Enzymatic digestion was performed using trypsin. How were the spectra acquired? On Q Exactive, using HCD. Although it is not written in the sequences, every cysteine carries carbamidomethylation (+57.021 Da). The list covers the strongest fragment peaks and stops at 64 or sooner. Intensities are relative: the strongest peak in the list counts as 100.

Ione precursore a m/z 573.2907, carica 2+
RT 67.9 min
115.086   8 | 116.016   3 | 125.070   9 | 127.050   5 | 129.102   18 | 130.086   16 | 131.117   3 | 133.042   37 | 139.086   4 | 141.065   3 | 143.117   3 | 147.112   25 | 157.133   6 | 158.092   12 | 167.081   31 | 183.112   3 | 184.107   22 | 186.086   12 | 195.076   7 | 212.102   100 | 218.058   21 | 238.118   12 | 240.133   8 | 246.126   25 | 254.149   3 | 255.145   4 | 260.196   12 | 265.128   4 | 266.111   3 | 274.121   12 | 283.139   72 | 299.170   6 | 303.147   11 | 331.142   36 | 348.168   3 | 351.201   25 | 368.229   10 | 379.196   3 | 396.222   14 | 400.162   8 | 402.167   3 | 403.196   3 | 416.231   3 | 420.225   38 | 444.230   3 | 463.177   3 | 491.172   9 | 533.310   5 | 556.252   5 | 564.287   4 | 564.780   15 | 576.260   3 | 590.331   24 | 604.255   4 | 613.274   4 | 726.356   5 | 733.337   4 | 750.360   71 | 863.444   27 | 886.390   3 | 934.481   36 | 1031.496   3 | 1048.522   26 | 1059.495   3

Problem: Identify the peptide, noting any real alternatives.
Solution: PNAICGICLK (99%)

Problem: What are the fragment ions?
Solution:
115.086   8 [?] | 116.016   3 [?] | 125.070   9 [?] | 127.050   5 [?] | 129.102   18 [y1-H2O] | 130.086   16 [y1-NH3] | 131.117   3 [?] | 133.042   37 [imm(C(cam))] | 139.086   4 [?] | 141.065   3 [?] | 143.117   3 [?] | 147.112   25 [y1] | 157.133   6 [?] | 158.092   12 [NA-CO internal] | 167.081   31 [?] | 183.112   3 [?] | 184.107   22 [a2] | 186.086   12 [NA internal] | 195.076   7 [b2-NH3] | 212.102   100 [b2] | 218.058   21 [CG internal] | 238.118   12 [?] | 240.133   8 [?] | 246.126   25 [IC-CO internal] | 254.149   3 [?] | 255.145   4 [a3] | 260.196   12 [y2] | 265.128   4 [b3-H2O] | 266.111   3 [b3-NH3] | 274.121   12 [IC internal] | 283.139   72 [b3] | 299.170   6 [NAI internal] | 303.147   11 [?] | 331.142   36 [ICG internal] | 348.168   3 [?] | 351.201   25 [?] | 368.229   10 [a4] | 379.196   3 [b4-NH3] | 396.222   14 [b4] | 400.162   8 [?] | 402.167   3 [?] | 403.196   3 [y3-NH3] | 416.231   3 [?] | 420.225   38 [y3] | 444.230   3 [?] | 463.177   3 [?] | 491.172   9 [CGIC internal] | 533.310   5 [y4] | 556.252   5 [b5] | 564.287   4 [p-H2O(2+)] | 564.780   15 [p-NH3(2+)] | 576.260   3 [?] | 590.331   24 [y5] | 604.255   4 [?] | 613.274   4 [b6] | 726.356   5 [b7] | 733.337   4 [y6-NH3] | 750.360   71 [y6] | 863.444   27 [y7] | 886.390   3 [b8] | 934.481   36 [y8] | 1031.496   3 [y9-NH3] | 1048.522   26 [y9] | 1059.495   3 [?]

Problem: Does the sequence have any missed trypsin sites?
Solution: There are none.

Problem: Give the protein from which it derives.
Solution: PHD finger protein 10 (PHF10, Q8WUB8), residues 376 to 385.

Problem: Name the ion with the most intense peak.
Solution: The annotation at m/z 212.102 is b2, which stands for the first 2 residues (PN), charge 1+.

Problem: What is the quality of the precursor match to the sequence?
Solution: The error is -5.6 ppm relative to the theoretical m/z of 573.2939.